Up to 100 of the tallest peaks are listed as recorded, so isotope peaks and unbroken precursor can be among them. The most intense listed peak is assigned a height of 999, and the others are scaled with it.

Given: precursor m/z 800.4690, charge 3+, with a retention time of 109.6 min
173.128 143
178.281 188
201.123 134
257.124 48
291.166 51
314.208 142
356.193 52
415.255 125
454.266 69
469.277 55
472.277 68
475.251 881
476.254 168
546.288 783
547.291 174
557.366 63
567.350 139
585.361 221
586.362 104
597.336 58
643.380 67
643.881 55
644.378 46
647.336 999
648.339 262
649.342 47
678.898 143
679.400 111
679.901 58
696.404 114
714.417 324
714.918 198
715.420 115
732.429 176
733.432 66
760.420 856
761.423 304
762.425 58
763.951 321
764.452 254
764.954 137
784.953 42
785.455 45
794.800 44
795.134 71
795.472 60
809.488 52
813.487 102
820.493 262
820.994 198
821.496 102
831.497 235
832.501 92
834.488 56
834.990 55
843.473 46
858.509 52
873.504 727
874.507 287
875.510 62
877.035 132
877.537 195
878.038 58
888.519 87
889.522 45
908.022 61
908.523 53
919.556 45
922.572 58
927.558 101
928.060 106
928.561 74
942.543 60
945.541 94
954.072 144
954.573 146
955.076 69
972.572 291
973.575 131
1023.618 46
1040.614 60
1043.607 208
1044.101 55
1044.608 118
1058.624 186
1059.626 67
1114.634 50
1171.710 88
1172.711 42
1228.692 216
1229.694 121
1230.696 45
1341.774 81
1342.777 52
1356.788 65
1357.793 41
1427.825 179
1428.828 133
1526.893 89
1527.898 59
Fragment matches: 291.17 y3 +SGK; 475.25 y5 +PS; 546.29 y6 +A; 647.34 y7 +T; 760.42 y8 +L; 873.50 y9 +L; 972.57 y10 +V; 1043.61 y11 +A; 1228.69 y14 +GGA; 1341.77 y15 +I; 784.95 y18^2 +GGI; 834.49 y19^2 +V; 908.02 y20^2 +F; 201.12 b2 +SL; 314.21 b3 +L; 415.26 b4 +T; 472.28 b5 +G; 585.36 b6 +L; 732.43 b7 +F; 831.50 b8 +V; 888.52 b9 +G; 945.54 b10 +G; 1058.62 b11 +I; 1171.71 b12 +I; 1356.79 b15 +GGA; 1427.83 b16 +A; 1526.89 b17 +V; 454.27 b5-18; 567.35 b6-18; 714.42 b7-18; 813.49 b8-18; 1040.61 b11-18; 173.13 a2; 557.37 a6; 794.80 precursor-17^3; 257.12 int(GGAA); 476.25 y5+i; 547.29 y6+i; 586.36 b6+i; 648.34 y7+i; 649.34 y7+2i; 715.42 b7-18+i; 733.43 b7+i; 761.42 y8+i; 762.43 y8+2i; 785.46 y18^2+i; 795.13 precursor-17^3+i; 795.47 precursor-17^3+2i; 832.50 b8+i; 834.99 y19^2+i; 874.51 y9+i; 875.51 y9+2i; 889.52 b9+i; 908.52 y20^2+i; 973.58 y10+i; 1044.61 y11+i; 1059.63 b11+i; 1172.71 b12+i; 1229.69 y14+i; 1230.70 y14+2i; 1342.78 y15+i; 1357.79 b15+i; 1428.83 b16+i; 1527.90 b17+i
Interpretation: SLLTGLFVGGIIGGAAVLLTAPSSGK
How sure: 99%
Mods: none | Monoisotopic mass: 2398.3835 Da | Precursor mass error: +0.7 ppm | Intensity explained: 74% | Protein: Uncharacterized membrane protein YhaH (yhaH, O07516) | Position in protein: 6-31 | Species: Bacillus subtilis | Observed mass: 2398.385 Da | Order taken from the database: S1-L2, G13-A15, P22-S23, S24-K26

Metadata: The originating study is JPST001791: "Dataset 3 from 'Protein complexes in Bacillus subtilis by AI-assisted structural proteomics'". Organism: Bacillus subtilis subsp. subtilis str. 168. The sample: strain: 168; material: cells, soluble proteome; treatment: in-cell crosslinking with DSSO; extract: crosslinked peptides enriched by cation exchange and size exclusion chromatography. The peptides come from proteins digested with trypsin. Data acquired on Orbitrap Fusion Lumos.